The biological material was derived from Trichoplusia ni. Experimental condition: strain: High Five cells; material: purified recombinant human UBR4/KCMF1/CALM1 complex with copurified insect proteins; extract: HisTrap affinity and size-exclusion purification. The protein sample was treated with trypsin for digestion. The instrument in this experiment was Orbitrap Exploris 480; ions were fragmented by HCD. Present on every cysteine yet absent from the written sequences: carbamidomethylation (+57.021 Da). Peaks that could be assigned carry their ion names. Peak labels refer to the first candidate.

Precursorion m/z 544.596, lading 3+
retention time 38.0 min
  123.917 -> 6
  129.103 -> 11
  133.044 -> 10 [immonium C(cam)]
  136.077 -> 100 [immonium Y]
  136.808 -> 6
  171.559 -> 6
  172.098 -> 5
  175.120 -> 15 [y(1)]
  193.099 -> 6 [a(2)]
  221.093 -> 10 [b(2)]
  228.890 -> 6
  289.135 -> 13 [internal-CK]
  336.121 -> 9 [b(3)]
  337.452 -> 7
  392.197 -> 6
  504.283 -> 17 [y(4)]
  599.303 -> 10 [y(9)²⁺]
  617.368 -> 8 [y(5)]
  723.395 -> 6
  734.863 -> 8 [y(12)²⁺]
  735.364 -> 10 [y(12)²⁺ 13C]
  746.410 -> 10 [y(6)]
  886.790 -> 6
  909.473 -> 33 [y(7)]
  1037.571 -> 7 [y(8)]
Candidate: YGDVCKYEILTDR
ID confidence: confident
Mods: only the fixed ones; Intensity explained: 81%; Protein match: Calsyntenin-1 (LOC113495942, A0A7E5VQW4); Organism: Trichoplusia ni; Measured neutral mass: 1630.766 Da; Residues the ladder does not order: L10-D12